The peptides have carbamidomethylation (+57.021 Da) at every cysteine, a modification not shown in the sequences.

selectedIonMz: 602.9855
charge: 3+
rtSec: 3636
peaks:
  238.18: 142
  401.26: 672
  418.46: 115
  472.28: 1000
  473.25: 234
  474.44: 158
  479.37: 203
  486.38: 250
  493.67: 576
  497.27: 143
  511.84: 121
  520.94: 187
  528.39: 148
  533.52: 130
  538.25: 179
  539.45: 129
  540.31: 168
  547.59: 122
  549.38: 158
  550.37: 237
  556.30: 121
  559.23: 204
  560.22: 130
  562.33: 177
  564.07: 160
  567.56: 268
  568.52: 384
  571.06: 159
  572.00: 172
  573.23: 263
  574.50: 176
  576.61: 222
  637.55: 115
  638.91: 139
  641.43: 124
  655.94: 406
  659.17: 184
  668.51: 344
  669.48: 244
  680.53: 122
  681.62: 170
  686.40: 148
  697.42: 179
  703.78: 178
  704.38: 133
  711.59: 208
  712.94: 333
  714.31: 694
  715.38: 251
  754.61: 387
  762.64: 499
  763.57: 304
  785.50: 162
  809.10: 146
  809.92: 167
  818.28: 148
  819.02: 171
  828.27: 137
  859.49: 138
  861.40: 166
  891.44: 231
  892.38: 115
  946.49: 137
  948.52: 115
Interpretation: GPQTLK[Label:2H(4)]ETSFNQAYGR[Label:13C(6)]
Probability correct: 0.99
Alternative assignments: nothing close
Explained intensity: 36%
Bond coverage: 8 of 15
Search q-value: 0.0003
Protein match: Serine/threonine-protein kinase mTOR (MTOR, P42345)
Residues: 2061-2076
Protein's organism: Homo sapiens
What each peak is: 472.28 -> y4, 714.31 -> y6, 401.26 -> y3, 762.64 -> y13^2, 655.94 -> y11^2, 668.51 -> b12^2, 715.38 -> y6 isotope, 473.25 -> y4 isotope, 861.40 -> y7, 785.50 -> b14^2, 497.27 -> b5, 238.18 -> y2, 859.49 -> b8, 946.49 -> b9, 547.59 -> b10^2, 948.52 -> y8

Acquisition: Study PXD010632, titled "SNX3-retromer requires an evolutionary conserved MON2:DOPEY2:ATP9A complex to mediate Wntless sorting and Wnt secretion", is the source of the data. Sample: Homo sapiens. Sample conditions: strain: RPE-1; material: cell lysate; extract: GFP nanotrap immunoprecipitation; silac channels: GFP (light), GFP-SNX3 (medium), GFP-SNX12 (heavy). Cleaved with trypsin. Mass spectrometer: LTQ Orbitrap Velos. Fragmentation method: CID. Fragment masses are of low resolution, good to about 0.5 m/z.